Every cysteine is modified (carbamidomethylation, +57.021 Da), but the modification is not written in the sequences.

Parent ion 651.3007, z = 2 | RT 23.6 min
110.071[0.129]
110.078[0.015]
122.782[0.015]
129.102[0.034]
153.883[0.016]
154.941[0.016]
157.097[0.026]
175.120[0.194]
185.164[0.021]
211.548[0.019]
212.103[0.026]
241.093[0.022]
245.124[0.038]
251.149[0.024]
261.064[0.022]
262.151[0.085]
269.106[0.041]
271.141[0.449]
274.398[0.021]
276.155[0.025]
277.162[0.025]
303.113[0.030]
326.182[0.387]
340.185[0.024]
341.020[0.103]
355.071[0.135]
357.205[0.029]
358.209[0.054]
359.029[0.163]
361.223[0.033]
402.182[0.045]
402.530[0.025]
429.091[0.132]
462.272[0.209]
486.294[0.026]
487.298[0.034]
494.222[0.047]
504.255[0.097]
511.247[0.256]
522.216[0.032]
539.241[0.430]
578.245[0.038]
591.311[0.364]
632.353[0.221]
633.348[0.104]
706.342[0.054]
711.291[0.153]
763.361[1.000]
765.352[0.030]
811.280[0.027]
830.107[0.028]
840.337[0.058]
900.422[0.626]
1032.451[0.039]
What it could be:
1. VGNMHGDETVSR | 99%
PTMs: none
Chemical formula: C51H84N18O20S
Theoretical neutral mass: 1300.5830 Da
Mass error: +3.0 ppm
Share of listed intensity explained: 68%
Source protein: Carboxypeptidase D (CPD, O75976)
Position in protein: 135-146
Species: Homo sapiens
Stretches of unproven order: V1-G2
Peak assignments:
110.071[0.129] (imm H)
110.078[0.015] (?)
122.782[0.015] (?)
129.102[0.034] (a2)
153.883[0.016] (?)
154.941[0.016] (?)
157.097[0.026] (b2)
175.120[0.194] (y1)
185.164[0.021] (?)
211.548[0.019] (?)
212.103[0.026] (?)
241.093[0.022] (?)
245.124[0.038] (y2-NH3)
251.149[0.024] (?)
261.064[0.022] (?)
262.151[0.085] (y2)
269.106[0.041] (internal MH)
271.141[0.449] (b3)
274.398[0.021] (?)
276.155[0.025] (?)
277.162[0.025] (?)
303.113[0.030] (internal GNM)
326.182[0.387] (?)
340.185[0.024] (?)
341.020[0.103] (?)
355.071[0.135] (?)
357.205[0.029] (?)
358.209[0.054] (?)
359.029[0.163] (?)
361.223[0.033] (y3)
402.182[0.045] (b4)
402.530[0.025] (?)
429.091[0.132] (?)
462.272[0.209] (y4)
486.294[0.026] (?)
487.298[0.034] (?)
494.222[0.047] (?)
504.255[0.097] (?)
511.247[0.256] (a5)
522.216[0.032] (b5-NH3)
539.241[0.430] (b5)
578.245[0.038] (?)
591.311[0.364] (y5)
632.353[0.221] (?)
633.348[0.104] (?)
706.342[0.054] (y6)
711.291[0.153] (b7)
763.361[1.000] (y7)
765.352[0.030] (?)
811.280[0.027] (?)
830.107[0.028] (?)
840.337[0.058] (b8)
900.422[0.626] (y8)
1032.451[0.039] (?)

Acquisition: Source organism: Homo sapiens. Fragmentation by HCD.